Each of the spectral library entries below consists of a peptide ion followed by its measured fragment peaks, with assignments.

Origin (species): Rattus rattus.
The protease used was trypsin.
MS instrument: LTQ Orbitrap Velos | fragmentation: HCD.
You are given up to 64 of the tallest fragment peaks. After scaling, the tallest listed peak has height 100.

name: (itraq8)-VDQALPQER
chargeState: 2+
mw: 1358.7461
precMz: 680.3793
| peak_mz | abundance | label |
| ---: | ---: | ---: |
| 101.071 | 9.0 | imm. Q |
| 112.087 | 4.6 | imm. R-17 |
| 130.098 | 2.6 |  |
| 133.061 | 2.4 |  |
| 139.086 | 3.9 |  |
| 141.094 | 5.7 |  |
| 143.101 | 5.5 |  |
| 145.102 | 5.1 |  |
| 147.109 | 3.9 |  |
| 155.082 | 2.1 |  |
| 157.098 | 2.4 |  |
| 158.092 | 11.3 | y1-17 |
| 159.104 | 4.7 |  |
| 161.110 | 4.6 |  |
| 163.111 | 4.6 |  |
| 165.117 | 1.9 |  |
| 172.108 | 3.1 |  |
| 175.119 | 30.1 | y1 |
| 182.093 | 2.1 |  |
| 198.077 | 2.0 |  |
| 198.124 | 8.7 |  |
| 200.103 | 3.0 |  |
| 201.184 | 16.5 |  |
| 203.184 | 8.0 |  |
| 205.190 | 3.7 |  |
| 215.103 | 2.7 |  |
| 219.195 | 3.0 |  |
| 226.119 | 28.1 |  |
| 227.066 | 2.6 |  |
| 240.098 | 3.4 |  |
| 244.093 | 19.7 |  |
| 255.145 | 3.0 |  |
| 258.110 | 3.5 |  |
| 269.126 | 3.1 |  |
| 270.110 | 2.0 |  |
| 287.134 | 2.5 | y2-17 |
| 298.103 | 2.6 |  |
| 301.123 | 3.4 |  |
| 304.163 | 4.2 | y2 |
| 304.227 | 4.0 |  |
| 305.208 | 2.2 | intact tag |
| 315.130 | 8.3 | internal DQA |
| 327.168 | 1.9 |  |
| 343.160 | 5.5 |  |
| 354.177 | 3.0 |  |
| 355.161 | 12.3 | internal PQE |
| 372.187 | 2.0 |  |
| 380.153 | 2.6 |  |
| 397.183 | 5.7 |  |
| 398.166 | 2.8 |  |
| 404.277 | 7.8 | b1 |
| 415.191 | 2.8 | y3-17 |
| 429.089 | 16.1 |  |
| 429.181 | 3.2 |  |
| 434.249 | 2.1 |  |
| 444.931 | 1.9 |  |
| 445.120 | 100.0 |  |
| 447.099 | 2.2 |  |
| 495.221 | 6.2 |  |
| 512.245 | 10.0 | y4-17 |
| 519.304 | 12.3 | b2 |
| 529.273 | 12.5 | y4 |
| 647.363 | 7.0 | b3 |
| 841.464 | 2.8 | y7 |
How sure: secure, 99%

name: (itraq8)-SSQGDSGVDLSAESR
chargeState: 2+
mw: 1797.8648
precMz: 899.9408
| peak_mz | abundance | label |
| ---: | ---: | ---: |
| 112.087 | 4.1 | imm. R-17 |
| 130.061 | 3.0 |  |
| 130.087 | 2.1 |  |
| 141.094 | 3.4 |  |
| 143.100 | 5.3 |  |
| 145.109 | 4.6 |  |
| 147.109 | 3.8 |  |
| 158.092 | 9.6 | y1-17 |
| 158.118 | 15.4 |  |
| 159.077 | 2.8 |  |
| 161.111 | 3.9 |  |
| 163.111 | 2.5 |  |
| 175.119 | 21.3 | y1 |
| 184.134 | 2.8 |  |
| 186.077 | 2.0 |  |
| 188.128 | 4.2 |  |
| 201.124 | 3.6 |  |
| 201.184 | 20.5 |  |
| 203.184 | 7.8 |  |
| 205.190 | 3.0 |  |
| 206.101 | 2.0 |  |
| 219.194 | 5.3 |  |
| 244.156 | 2.3 |  |
| 245.125 | 8.8 | y2-17 |
| 254.150 | 2.3 |  |
| 262.151 | 29.4 | y2 |
| 288.119 | 3.0 | internal SAE |
| 298.141 | 2.4 |  |
| 356.156 | 2.8 |  |
| 359.155 | 3.6 | internal DSGV |
| 362.232 | 3.3 |  |
| 364.251 | 2.1 | a1 |
| 374.232 | 10.8 |  |
| 375.253 | 3.0 |  |
| 377.190 | 5.3 |  |
| 391.195 | 2.8 | y3 |
| 392.242 | 9.4 | b1 |
| 393.221 | 5.7 |  |
| 410.131 | 2.7 |  |
| 429.089 | 19.8 |  |
| 443.256 | 2.3 |  |
| 444.233 | 6.0 |  |
| 444.581 | 8.7 |  |
| 444.727 | 6.4 |  |
| 444.925 | 4.5 |  |
| 445.120 | 100.0 |  |
| 445.222 | 20.4 |  |
| 445.529 | 12.9 |  |
| 451.269 | 2.4 |  |
| 461.262 | 2.9 | b2-18 |
| 462.231 | 2.1 | y4 |
| 479.275 | 2.9 | b2 |
| 549.263 | 5.3 | y5 |
| 564.316 | 4.7 |  |
| 607.330 | 3.6 | b3 |
| 644.338 | 4.2 | y6-18 |
| 662.347 | 30.9 | y6 |
| 777.373 | 2.6 | y7 |
| 779.388 | 4.4 | b5 |
| 866.406 | 2.1 | b6 |
| 923.435 | 4.4 | b7 |
| 933.457 | 2.3 | y9 |
| 1002.496 | 2.1 | y10-18 |
| 1020.495 | 9.8 | y10 |
How sure: secure, 99%

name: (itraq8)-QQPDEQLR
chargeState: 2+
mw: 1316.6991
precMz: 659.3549
| peak_mz | abundance | label |
| ---: | ---: | ---: |
| 101.071 | 17.0 | imm. Q |
| 102.055 | 9.0 | imm. E |
| 110.071 | 9.1 |  |
| 112.087 | 16.0 | imm. R-17 |
| 128.082 | 9.5 |  |
| 129.066 | 27.9 |  |
| 130.086 | 16.7 |  |
| 130.097 | 9.1 |  |
| 139.086 | 9.7 |  |
| 141.094 | 20.9 |  |
| 143.101 | 14.2 |  |
| 144.102 | 9.7 |  |
| 145.101 | 18.3 |  |
| 146.092 | 7.4 |  |
| 147.108 | 10.1 |  |
| 156.113 | 14.6 |  |
| 158.092 | 48.4 | y1-17 |
| 158.118 | 79.3 |  |
| 159.104 | 15.2 |  |
| 161.111 | 17.2 |  |
| 163.111 | 14.2 |  |
| 165.118 | 8.3 |  |
| 175.119 | 100.0 | y1 |
| 181.097 | 11.3 |  |
| 185.092 | 16.7 |  |
| 186.076 | 16.0 |  |
| 188.128 | 32.4 |  |
| 196.145 | 8.7 |  |
| 197.128 | 12.4 |  |
| 201.184 | 41.6 |  |
| 202.144 | 7.9 |  |
| 203.184 | 22.2 |  |
| 205.190 | 10.6 |  |
| 208.108 | 11.0 |  |
| 209.092 | 18.0 |  |
| 211.119 | 7.4 |  |
| 213.087 | 67.4 |  |
| 214.156 | 8.6 |  |
| 215.085 | 8.9 |  |
| 217.082 | 8.6 |  |
| 239.113 | 10.5 |  |
| 240.098 | 28.6 |  |
| 245.077 | 27.7 |  |
| 258.109 | 18.9 |  |
| 271.177 | 17.3 | y2-17 |
| 288.203 | 13.3 | y2 |
| 292.129 | 7.6 |  |
| 324.118 | 12.6 | internal PDE-18 |
| 326.116 | 8.5 |  |
| 341.144 | 8.6 | internal QPD |
| 342.130 | 45.1 | internal PDE |
| 343.143 | 7.7 |  |
| 359.156 | 18.4 |  |
| 373.136 | 13.6 | internal DEQ |
| 381.225 | 7.8 |  |
| 416.262 | 21.5 | y3 |
| 429.088 | 9.2 |  |
| 433.269 | 40.4 | b1 |
| 445.120 | 58.2 |  |
| 445.199 | 18.9 |  |
| 452.177 | 13.1 |  |
| 470.189 | 19.9 | internal QPDE |
| 527.293 | 11.6 | y4-18 |
| 545.305 | 40.1 | y4 |
How sure: secure, 99%

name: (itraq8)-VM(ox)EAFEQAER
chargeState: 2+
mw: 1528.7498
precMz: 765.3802
| peak_mz | abundance | label |
| ---: | ---: | ---: |
| 101.071 | 13.4 | imm. Q |
| 102.055 | 23.2 | imm. E |
| 112.087 | 13.7 | imm. R-17 |
| 129.066 | 15.1 |  |
| 139.087 | 9.1 |  |
| 141.094 | 18.9 |  |
| 143.101 | 17.9 |  |
| 145.101 | 16.3 |  |
| 147.109 | 14.4 |  |
| 155.082 | 11.6 |  |
| 157.098 | 7.9 |  |
| 158.092 | 30.4 | y1-17 |
| 159.104 | 18.1 |  |
| 161.111 | 18.1 |  |
| 163.111 | 13.7 |  |
| 173.092 | 11.3 |  |
| 175.119 | 100.0 | y1 |
| 182.092 | 9.0 |  |
| 183.076 | 10.7 |  |
| 183.113 | 18.0 |  |
| 185.093 | 9.4 |  |
| 191.118 | 19.0 |  |
| 201.087 | 21.9 |  |
| 201.184 | 38.0 |  |
| 203.184 | 27.1 |  |
| 205.190 | 13.7 |  |
| 213.087 | 31.9 |  |
| 219.113 | 14.3 |  |
| 219.194 | 8.6 |  |
| 226.119 | 10.2 |  |
| 240.098 | 26.7 |  |
| 249.123 | 15.4 |  |
| 258.108 | 16.2 |  |
| 266.114 | 9.7 |  |
| 269.126 | 16.0 |  |
| 277.118 | 26.4 |  |
| 284.124 | 32.2 |  |
| 287.135 | 12.7 | y2-17 |
| 294.108 | 8.1 |  |
| 304.227 | 15.8 |  |
| 305.209 | 8.9 | intact tag |
| 311.135 | 15.9 | internal EQA-18 |
| 312.156 | 10.9 |  |
| 329.145 | 8.9 | internal EQA |
| 348.154 | 10.5 | internal EAF |
| 358.171 | 9.1 | y3-17 |
| 375.199 | 9.8 | y3 |
| 376.282 | 17.2 | a1 |
| 398.174 | 8.1 |  |
| 404.278 | 32.7 | b1 |
| 405.178 | 8.7 | internal FEQ |
| 429.090 | 9.3 |  |
| 429.209 | 9.0 |  |
| 445.120 | 62.1 |  |
| 469.209 | 9.5 |  |
| 485.245 | 8.8 | y4-18 |
| 486.232 | 9.3 | y4-17 |
| 487.315 | 9.6 | b2-64 |
| 503.257 | 24.5 | y4 |
| 557.268 | 19.7 |  |
| 616.356 | 10.3 | b3-64 |
| 632.298 | 8.2 | y5 |
| 850.405 | 10.8 | y7 |
| 904.417 | 12.5 |  |
How sure: secure, 99%